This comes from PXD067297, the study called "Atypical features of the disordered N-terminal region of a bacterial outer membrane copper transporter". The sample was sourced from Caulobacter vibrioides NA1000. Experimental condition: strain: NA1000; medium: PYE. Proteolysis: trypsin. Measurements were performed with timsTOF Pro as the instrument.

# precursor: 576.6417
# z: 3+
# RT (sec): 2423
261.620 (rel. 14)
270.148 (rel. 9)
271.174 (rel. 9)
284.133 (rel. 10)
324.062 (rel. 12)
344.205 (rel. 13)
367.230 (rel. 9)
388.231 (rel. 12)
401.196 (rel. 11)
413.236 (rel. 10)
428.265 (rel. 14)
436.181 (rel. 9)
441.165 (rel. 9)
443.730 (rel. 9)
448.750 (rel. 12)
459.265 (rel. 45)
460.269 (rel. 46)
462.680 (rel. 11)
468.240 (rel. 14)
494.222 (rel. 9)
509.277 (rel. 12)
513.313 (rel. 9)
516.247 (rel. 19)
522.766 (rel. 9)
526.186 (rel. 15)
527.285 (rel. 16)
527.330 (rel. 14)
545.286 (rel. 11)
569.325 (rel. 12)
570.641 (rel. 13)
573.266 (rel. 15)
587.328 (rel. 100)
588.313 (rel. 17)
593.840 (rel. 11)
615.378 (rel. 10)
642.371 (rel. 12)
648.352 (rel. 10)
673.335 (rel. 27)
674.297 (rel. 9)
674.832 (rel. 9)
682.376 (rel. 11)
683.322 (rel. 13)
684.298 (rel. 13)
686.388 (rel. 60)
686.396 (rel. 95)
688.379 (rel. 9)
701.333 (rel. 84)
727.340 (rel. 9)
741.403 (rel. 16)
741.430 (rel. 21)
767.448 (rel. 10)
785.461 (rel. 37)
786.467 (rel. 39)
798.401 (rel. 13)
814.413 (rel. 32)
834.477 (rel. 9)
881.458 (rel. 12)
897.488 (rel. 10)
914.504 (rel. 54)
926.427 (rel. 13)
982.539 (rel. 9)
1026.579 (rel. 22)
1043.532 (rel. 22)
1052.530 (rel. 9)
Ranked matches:
1. MLGDVGQIEVVQANVR 0.99
Calculated monoisotopic mass: 1726.9036 Da | Matched intensity: 48% | Source protein: NADH-ubiquinone oxidoreductase subunit (CCNA_03718, A0A0H3CCA7) | Organism: Caulobacter vibrioides | Measured neutral mass: 1726.903 Da | Stretches of unproven order: M1-V5, N14-R16
Assigned peaks:
  388.231 y3
  459.265 y4
  587.328 y5
  686.396 y6
  785.461 y7
  914.504 y8
  516.247 b5
  573.266 b6
  701.333 b7
  814.413 b8
  897.488 y8-NH3
  448.750 y8-H2O++
  569.325 y10-H2O++
  683.322 b7-H2O
  684.298 b7-NH3
  926.427 b9-NH3
  673.335 a7
  570.641 precursor-H2O+++